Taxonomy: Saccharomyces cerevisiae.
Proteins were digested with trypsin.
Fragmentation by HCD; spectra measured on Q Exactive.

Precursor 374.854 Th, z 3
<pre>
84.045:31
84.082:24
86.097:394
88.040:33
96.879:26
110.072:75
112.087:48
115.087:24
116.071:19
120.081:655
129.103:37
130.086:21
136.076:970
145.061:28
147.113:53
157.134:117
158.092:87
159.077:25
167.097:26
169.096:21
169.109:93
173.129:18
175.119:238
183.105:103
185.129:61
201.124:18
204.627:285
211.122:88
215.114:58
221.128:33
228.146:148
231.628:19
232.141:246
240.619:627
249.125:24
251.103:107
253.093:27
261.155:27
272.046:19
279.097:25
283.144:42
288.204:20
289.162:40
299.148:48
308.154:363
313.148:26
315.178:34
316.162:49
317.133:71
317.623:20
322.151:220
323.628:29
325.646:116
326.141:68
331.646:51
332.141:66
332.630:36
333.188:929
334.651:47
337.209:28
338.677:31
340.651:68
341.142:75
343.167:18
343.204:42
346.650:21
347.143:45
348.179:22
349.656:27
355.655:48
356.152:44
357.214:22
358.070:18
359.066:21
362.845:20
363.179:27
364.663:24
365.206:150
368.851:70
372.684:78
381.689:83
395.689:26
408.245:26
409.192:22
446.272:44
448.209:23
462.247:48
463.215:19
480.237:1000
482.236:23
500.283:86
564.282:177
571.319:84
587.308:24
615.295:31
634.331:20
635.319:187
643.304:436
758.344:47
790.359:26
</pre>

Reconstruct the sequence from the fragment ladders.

Precursor at m/z 374.854 and 3+, hence neutral mass 1121.540 Da.

y series, C-terminal end first, starting from the mass of water plus a proton (19.018):
y1 175.119: +156.101 = R
y2 232.141: +57.022 = G
y3 333.188: +101.047 = T
y 758.344: +425.156 = a gap that this step does not resolve
From the last y ion up to MH+: 364.20 = a gap that this step does not resolve

For the b series, read from the N-terminus and start from a proton (1.007):
b2 228.146: +227.139 = possibly A + R, or L/I + N, or Q + V (order not shown)
b3 365.206: +137.060 = H
b4 480.237: +115.031 = D
b5 643.304: +163.067 = Y
b6 790.359: +147.055 = F
Interval from the last b ion to the full peptide (MH+ less H2O): 314.18 = possibly K + W (order not shown)

So far the sequence reads <227.139>HDYFTGR, with masses in place of the unread parts.

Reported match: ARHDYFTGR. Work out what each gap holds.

AR weighs 227.138, for the gap of 227.139.
Peptide mass: 1121.537 Da (calculated).

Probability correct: 0.99
Peak identities:
175.119 y1
232.141 y2
333.188 y3
167.097 y3(2+)
758.344 y6
448.209 y7(2+)
228.146 b2
365.206 b3
183.105 b3(2+)
480.237 b4
240.619 b4(2+)
643.304 b5
322.151 b5(2+)
790.359 b6
395.689 b6(2+)
158.092 y1-17
215.114 y2-17
315.178 y3-18
316.162 y3-17
462.247 y4-18
231.628 y4-18(2+)
211.122 b2-17
348.179 b3-17
313.148 b5-18(2+)
337.209 a3
368.851 precursor-18(3+)
159.077 int(TG)
221.128 int(FT-28)
249.125 int(FT)
251.103 int(DY-28)
253.093 int(HD)
279.097 int(DY)
409.192 int(RHD)
88.040 immonium D
110.072 immonium H
112.087 immonium R-17
120.081 immonium F
136.076 immonium Y